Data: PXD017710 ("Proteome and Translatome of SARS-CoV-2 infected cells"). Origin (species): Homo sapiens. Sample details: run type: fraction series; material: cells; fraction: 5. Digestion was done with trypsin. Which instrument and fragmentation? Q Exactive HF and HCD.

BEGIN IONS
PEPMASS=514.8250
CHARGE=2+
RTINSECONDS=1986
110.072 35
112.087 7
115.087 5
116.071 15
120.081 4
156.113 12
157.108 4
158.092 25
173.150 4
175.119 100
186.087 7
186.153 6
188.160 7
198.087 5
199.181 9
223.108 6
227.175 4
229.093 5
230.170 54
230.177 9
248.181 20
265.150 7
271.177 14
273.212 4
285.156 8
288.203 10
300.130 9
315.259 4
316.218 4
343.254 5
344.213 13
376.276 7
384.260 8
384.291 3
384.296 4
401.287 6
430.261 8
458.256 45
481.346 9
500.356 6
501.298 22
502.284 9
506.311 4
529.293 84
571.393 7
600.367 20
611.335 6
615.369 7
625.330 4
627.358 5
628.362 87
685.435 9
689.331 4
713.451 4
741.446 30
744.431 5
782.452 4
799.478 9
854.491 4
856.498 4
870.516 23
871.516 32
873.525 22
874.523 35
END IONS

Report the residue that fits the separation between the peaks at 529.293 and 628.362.
The spacing comes out at 99.069. That corresponds to valine (V), residue mass 99.068.

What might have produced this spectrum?
#1 [TMT6plex]-NNAVLLR, probability 99%

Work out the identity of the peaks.
ion	m/z
immonium R-NH3	112.09
y1-H2O	157.11
y1-NH3	158.09
y1	175.12
internal NA	186.09
internal LL-CO	199.18
internal LL	227.18
whole tag	230.17
y2-NH3	271.18
internal NAV	285.16
y2	288.20
a1	316.22
b1	344.21
y3-NH3	384.26
y3	401.29
a2	430.26
b2	458.26
y4	500.36
a3	501.30
p-NH3²⁺	506.31
b3	529.29
y5	571.39
a4	600.37
b4-NH3	611.34
b4	628.36
y6	685.44
a5	713.45
b5	741.45

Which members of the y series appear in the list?
y1, y2, y3, y4, y5 and y6.

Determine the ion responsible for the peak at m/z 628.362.
Ion b4 is the peak at m/z 628.362: the first 4 residues (NNAV), charge 1+.